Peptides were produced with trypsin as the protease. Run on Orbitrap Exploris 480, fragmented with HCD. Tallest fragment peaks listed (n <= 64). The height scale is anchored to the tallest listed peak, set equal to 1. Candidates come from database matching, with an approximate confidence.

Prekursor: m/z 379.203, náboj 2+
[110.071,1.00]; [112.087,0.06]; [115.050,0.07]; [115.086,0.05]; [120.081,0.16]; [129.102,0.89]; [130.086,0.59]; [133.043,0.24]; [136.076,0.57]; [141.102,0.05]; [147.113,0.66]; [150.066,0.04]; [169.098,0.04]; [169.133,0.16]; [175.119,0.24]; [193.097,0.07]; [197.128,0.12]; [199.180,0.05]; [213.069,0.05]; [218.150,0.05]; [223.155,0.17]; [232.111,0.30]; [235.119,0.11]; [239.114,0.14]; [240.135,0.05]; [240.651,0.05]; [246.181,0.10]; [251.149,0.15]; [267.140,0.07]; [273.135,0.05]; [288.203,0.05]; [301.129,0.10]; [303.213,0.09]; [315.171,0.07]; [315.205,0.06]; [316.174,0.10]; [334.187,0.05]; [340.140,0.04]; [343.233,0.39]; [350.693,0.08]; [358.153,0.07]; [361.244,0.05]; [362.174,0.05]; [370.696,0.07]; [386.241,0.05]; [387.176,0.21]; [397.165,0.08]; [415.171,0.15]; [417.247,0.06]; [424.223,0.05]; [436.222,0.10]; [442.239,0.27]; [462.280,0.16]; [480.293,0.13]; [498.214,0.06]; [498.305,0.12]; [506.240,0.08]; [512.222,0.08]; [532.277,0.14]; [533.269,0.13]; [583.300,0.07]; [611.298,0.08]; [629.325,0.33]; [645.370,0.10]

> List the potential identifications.
1) GGYHPVK - 99%

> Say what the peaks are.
{"imm H": 110.071, "y1-H2O": 129.102, "y1": 147.113, "y1-NH3": 130.086, "imm Y": 136.076, "y3": 343.233, "a4": 387.176, "internal PV-CO": 169.133, "y4-H2O": 462.280, "b4": 415.171, "y4": 480.293, "internal PV": 197.128, "internal HP": 235.119, "y2": 246.181, "internal YH": 301.129, "y6^2": 350.693, "b5": 512.222, "b6": 611.298, "b4-H2O": 397.165, "internal GYH": 358.153, "b2": 115.050, "a6": 583.300, "internal HPV": 334.187, "internal YH-CO": 273.135, "y4^2": 240.651}